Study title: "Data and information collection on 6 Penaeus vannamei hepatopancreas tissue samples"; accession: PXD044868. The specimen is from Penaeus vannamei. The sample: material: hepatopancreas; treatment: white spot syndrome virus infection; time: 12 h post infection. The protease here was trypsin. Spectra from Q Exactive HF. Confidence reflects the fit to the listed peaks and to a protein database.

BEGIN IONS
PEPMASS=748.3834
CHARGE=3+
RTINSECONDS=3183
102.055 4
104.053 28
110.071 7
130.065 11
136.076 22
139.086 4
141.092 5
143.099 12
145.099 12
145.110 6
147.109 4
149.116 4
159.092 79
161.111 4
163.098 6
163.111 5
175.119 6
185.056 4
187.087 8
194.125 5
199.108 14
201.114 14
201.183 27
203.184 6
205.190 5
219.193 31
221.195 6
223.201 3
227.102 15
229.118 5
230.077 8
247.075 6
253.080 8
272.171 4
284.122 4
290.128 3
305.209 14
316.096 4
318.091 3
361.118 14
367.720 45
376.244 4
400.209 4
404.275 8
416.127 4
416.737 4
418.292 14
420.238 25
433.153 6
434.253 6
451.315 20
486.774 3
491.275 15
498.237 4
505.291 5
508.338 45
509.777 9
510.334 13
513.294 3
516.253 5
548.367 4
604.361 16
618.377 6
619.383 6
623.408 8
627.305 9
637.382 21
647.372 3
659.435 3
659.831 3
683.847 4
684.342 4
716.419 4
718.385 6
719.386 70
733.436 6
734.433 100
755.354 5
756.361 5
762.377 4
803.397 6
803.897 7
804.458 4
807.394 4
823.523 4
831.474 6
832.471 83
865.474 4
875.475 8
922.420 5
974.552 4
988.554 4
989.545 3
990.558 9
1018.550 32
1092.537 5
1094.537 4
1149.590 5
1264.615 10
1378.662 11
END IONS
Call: (itraq8)-DALDLWMDNMPEGK(itraq8) [almost certain, 99%]
Error: +2.7 ppm
Matched intensity: 59%
Source protein: alpha-glucosidase (C7M84_005000, A0A423TJ01)
Position in protein: 339-352
Precursor neutral mass: 2242.128 Da
Order not fixed by the main ion series: none
Matched peaks: immonium E 102.055, immonium M 104.053, immonium W 159.092, int. PE-28 199.108, int. PE 227.102, int. LD 229.118, int. DN 230.077, int. MD 247.075, int. PEG 284.122, int. MDN 361.118, y_4^2 367.720, b_1 420.238, int. WMD 433.153, y_1 451.315, b_2 491.275, y_2 508.338, b_3 604.361, y_3 637.382, y_4-18 716.419, b_4 719.386, y_4 734.433, b_5 832.471, y_5 865.474, a_6 990.558, b_6 1018.550, y_7 1094.537, b_7 1149.590, b_8 1264.615, b_9 1378.662